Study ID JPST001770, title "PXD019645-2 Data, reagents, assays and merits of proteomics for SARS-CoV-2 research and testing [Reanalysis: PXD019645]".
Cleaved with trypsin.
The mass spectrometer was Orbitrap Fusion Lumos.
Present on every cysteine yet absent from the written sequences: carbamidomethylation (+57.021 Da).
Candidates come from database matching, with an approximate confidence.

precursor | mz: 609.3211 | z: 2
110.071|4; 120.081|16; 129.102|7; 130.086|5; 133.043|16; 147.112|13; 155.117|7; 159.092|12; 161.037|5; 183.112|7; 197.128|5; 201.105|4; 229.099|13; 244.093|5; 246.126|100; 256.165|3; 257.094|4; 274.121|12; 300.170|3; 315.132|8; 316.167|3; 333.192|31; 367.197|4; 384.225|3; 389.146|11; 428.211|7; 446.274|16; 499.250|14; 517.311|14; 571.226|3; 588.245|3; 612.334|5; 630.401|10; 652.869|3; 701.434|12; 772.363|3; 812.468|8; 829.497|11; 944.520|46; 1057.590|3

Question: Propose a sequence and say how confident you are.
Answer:
- CLDQALALWK [confident]

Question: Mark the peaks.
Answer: y1-H2O (129.10); y1-NH3 (130.09); a1 (133.04); y1 (147.11); imm(W) (159.09); int(DQ) (244.09); a2 (246.13); int(ALA) (256.17); b2 (274.12); int(LW) (300.17); y2-NH3 (316.17); y2 (333.19); int(QALA) (384.23); b3 (389.15); int(LDQA) (428.21); y3 (446.27); y4 (517.31); b5 (588.25); y5 (630.40); y6 (701.43); b7 (772.36); y7-NH3 (812.47); y7 (829.50); y8 (944.52); y9 (1057.59)

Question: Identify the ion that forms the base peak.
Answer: m/z 246.126 corresponds to a2, i.e. the first 2 residues (CL), charge 1+, minus CO.

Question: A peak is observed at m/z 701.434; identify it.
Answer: Ion: y6. m/z: 701.434. Corresponds to the last 6 residues (ALALWK), charge 1+.

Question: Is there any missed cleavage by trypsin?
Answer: Missed sites: 0.